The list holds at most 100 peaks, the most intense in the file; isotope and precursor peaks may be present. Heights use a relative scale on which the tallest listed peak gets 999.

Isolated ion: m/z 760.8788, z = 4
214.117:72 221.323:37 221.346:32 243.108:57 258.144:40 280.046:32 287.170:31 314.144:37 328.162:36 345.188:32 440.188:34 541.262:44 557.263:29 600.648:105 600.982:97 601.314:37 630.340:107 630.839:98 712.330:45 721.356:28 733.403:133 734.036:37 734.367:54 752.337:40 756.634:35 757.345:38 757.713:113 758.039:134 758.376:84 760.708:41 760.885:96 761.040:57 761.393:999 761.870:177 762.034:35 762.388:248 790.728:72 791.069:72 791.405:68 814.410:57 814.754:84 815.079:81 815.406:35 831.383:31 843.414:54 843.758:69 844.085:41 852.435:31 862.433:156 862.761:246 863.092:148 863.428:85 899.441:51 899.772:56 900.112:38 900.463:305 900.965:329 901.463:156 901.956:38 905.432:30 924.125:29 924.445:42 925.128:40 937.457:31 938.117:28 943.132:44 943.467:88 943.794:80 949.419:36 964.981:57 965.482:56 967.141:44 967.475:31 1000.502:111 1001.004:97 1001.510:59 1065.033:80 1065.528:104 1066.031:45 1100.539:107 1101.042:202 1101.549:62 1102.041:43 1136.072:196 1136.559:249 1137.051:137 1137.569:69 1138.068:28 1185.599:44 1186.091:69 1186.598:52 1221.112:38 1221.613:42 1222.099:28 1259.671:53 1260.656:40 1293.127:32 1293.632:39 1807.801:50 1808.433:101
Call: AAAGGQGSAVAAEAEPGKEEPPARSSLFQEK 0.99
Modifications: none
Elemental formula: C129H206N38O47
Theoretical neutral mass: 3039.4898 Da
Bonds covered: 14 of 30
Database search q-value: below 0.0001
From protein: Egl nine homolog 1 (EGLN1, Q9GZT9)
Precursor neutral mass: 3039.486 Da
Residues whose order the peaks leave open: P16-E20, P21-K31
Peak labels: 214.12 = b3 | 243.11 = internal GGQ | 258.14 = y2-H2O | 314.14 = internal AGGQ | 328.16 = b5 | 541.26 = internal PGKEE | 600.65 = y16³⁺ | 600.98 = y16³⁺ isotope | 601.31 = y16³⁺ 2nd isotope | 630.34 = y11²⁺ | 630.84 = y11²⁺ isotope | 734.04 = y20³⁺ | 734.37 = y20³⁺ isotope | 756.63 = precursor-NH3⁴⁺ | 757.71 = y21³⁺ | 790.73 = y22³⁺ | 791.07 = y22³⁺ isotope | 791.41 = y22³⁺ 2nd isotope | 814.41 = y23³⁺ | 843.41 = y24³⁺ | 862.43 = y25³⁺ | 862.76 = y25³⁺ isotope | 863.09 = y25³⁺ 2nd isotope | 863.43 = y25³⁺ 3rd isotope | 900.46 = y16²⁺ | 900.97 = y16²⁺ isotope | 901.46 = y16²⁺ 2nd isotope | 924.13 = y27³⁺ | 943.13 = y28³⁺ | 943.47 = y28³⁺ isotope | 943.79 = y28³⁺ 2nd isotope | 964.98 = y17²⁺ | 965.48 = y17²⁺ isotope | 1000.50 = y18²⁺ | 1001.00 = y18²⁺ isotope | 1001.51 = y18²⁺ 2nd isotope | 1065.03 = y19²⁺ | 1065.53 = y19²⁺ isotope | 1066.03 = y19²⁺ 2nd isotope | 1100.54 = y20²⁺ | 1101.04 = y20²⁺ isotope | 1101.55 = y20²⁺ 2nd isotope | 1102.04 = y20²⁺ 3rd isotope | 1136.07 = y21²⁺ | 1136.56 = b25-H2O²⁺ | 1137.05 = b25-H2O²⁺ isotope | 1185.60 = y22²⁺ | 1186.09 = y22²⁺ isotope | 1186.60 = y22²⁺ 2nd isotope | 1221.11 = y23²⁺ | 1221.61 = y23²⁺ isotope | 1259.67 = y11 | 1293.13 = y25²⁺ | 1293.63 = y25²⁺ isotope

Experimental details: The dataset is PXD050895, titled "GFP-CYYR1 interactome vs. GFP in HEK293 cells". Organism(s): Homo sapiens. Experimental condition: strain: HEK293; material: cell lysate; extract: GFP-Trap affinity pull-down. Enzyme used for proteolysis: trypsin. MS2 spectra: HCD, acquired on Q Exactive HF-X.